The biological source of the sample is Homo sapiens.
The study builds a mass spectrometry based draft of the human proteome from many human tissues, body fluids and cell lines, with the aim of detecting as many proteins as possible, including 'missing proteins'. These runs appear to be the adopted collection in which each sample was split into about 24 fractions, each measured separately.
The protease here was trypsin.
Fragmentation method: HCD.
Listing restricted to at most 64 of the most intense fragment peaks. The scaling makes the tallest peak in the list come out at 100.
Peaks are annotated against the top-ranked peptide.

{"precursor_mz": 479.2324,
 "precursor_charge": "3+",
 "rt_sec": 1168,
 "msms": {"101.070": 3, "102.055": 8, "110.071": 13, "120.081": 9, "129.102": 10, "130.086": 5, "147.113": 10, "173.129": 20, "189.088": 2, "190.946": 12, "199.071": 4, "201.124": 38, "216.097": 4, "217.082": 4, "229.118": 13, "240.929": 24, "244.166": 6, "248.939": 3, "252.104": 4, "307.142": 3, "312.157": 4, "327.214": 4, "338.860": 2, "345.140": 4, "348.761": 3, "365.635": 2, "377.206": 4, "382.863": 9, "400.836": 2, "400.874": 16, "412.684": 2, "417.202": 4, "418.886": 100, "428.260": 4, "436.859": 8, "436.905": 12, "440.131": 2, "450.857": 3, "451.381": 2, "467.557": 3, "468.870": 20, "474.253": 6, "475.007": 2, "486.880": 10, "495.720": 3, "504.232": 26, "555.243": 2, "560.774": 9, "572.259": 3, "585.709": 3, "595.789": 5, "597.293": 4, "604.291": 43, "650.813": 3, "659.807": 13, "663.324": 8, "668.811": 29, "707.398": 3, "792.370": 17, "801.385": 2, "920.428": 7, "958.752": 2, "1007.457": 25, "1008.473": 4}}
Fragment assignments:
604.291,y10++
201.124,a2
668.811,y11++
504.232,y8++
1007.457,y8
792.370,y6
229.118,b2
659.807,y11-H2O++
147.113,y1
129.102,y1-H2O
560.774,y9++
102.055,Imm-E
663.324,y5
920.428,y7
130.086,y1-NH3
345.140,int(SQE)
101.070,Imm-Q
307.142,y2
495.720,y8-NH3++
Top hit: VESLSQEAERC[+57.0215]K
P(correct): 99%
Formula: C57H98N18O23S; Monoisotopic mass: 1434.6773 Da; Explained intensity: 43%; Bonds covered: 9 of 11; Protein match: Charged multivesicular body protein 7 (CHMP7, Q8WUX9); Neutral mass: 1434.675 Da; Residues the ladder does not order: A8-R10